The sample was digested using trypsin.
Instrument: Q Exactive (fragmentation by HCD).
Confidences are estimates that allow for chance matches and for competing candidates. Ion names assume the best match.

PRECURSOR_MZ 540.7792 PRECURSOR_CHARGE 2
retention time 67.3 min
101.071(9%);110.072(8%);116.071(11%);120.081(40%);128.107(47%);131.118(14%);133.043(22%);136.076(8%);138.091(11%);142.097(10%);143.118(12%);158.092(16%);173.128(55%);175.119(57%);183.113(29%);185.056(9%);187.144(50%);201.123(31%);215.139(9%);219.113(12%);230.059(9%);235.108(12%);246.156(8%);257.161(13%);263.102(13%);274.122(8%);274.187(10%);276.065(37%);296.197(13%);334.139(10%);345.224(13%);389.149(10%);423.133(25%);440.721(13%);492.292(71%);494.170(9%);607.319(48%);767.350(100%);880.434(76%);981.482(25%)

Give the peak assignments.
ion	m/z
y1 +R	175.12
y2 +V	274.19
y3 +A	345.22
y4 +F	492.29
y5 +D	607.32
y6 +C(+57.02)	767.35
y7 +L	880.43
y7++	440.72
y8 +T	981.48
b2 +VT	201.12
y1-NH3	158.09
y2-NH3	257.16
b2-H2O	183.11
b3-H2O	296.20
a2	173.13
internal TL-CO	187.14
internal TL	215.14
internal FA	219.11
internal DF-CO	235.11
internal DF	263.10
internal LC(+57.02)	274.12
internal C(+57.02)D	276.07
internal DFA	334.14
internal LC(+57.02)D	389.15
internal C(+57.02)DF	423.13
internal C(+57.02)DFA	494.17
immonium F	120.08
immonium C(cam)	133.04

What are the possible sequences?
VTLC(+57.02)DFAVR
Probability correct: 99%
Alternatives: -

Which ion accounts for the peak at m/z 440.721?
m/z 440.721 is labelled y7++, which refers to the last 7 residues (LCDFAVR), charge 2+.

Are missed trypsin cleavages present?
No, none.

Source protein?
Innexin (Bma-inx-12, A0A4E9FVW7), residues 253 to 261.

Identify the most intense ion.
The signal at m/z 767.350 corresponds to y6, namely the last 6 residues (CDFAVR), charge 1+.